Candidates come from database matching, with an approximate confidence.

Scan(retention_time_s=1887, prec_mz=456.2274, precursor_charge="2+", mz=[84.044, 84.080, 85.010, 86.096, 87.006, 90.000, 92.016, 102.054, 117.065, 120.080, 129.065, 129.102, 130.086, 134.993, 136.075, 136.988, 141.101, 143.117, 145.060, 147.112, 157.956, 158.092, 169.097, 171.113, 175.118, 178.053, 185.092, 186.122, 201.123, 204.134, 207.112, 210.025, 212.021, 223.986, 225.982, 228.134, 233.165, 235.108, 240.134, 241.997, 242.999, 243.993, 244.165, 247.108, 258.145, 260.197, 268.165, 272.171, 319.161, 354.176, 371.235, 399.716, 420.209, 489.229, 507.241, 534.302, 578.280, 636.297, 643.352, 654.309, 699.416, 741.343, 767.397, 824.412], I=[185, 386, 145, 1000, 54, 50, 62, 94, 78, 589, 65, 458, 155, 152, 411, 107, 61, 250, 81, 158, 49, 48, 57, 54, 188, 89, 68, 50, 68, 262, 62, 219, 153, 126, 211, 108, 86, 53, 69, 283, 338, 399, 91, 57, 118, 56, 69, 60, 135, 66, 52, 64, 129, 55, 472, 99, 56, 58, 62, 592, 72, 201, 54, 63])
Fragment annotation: {"147.112": "y1 +K", "204.134": "y2 +G", "319.161": "y3 +D", "420.209": "y4 +T", "507.241": "y5 +S", "654.309": "y6 +F", "767.397": "y7 +L", "824.412": "y8 +G", "145.060": "b2 +SG", "258.145": "b3 +L", "129.102": "y1-18", "130.086": "y1-17", "186.122": "y2-18", "489.229": "y5-18", "636.297": "y6-18", "240.134": "b3-18", "117.065": "a2", "84.080": "K-17 immonium", "86.096": "L/I immonium", "120.080": "F immonium"}
Interpretation: SGLFSTDGK (prob. 99%)
Mods: none; Formula: C39H62N10O15; Monoisotopic mass: 910.4396 Da; Error: +0.7 ppm; Bonds covered: 8 of 8; Protein's organism: Pisum sativum; Residues whose order the peaks leave open: none

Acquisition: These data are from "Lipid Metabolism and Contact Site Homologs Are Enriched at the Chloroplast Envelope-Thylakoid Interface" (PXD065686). The sample material stems from Lathyrus oleraceus. Sample conditions: material: chloroplast membrane fraction; extract: sucrose gradient membrane fraction, in-gel tryptic digest. Digested with trypsin. Instrument = Orbitrap Eclipse.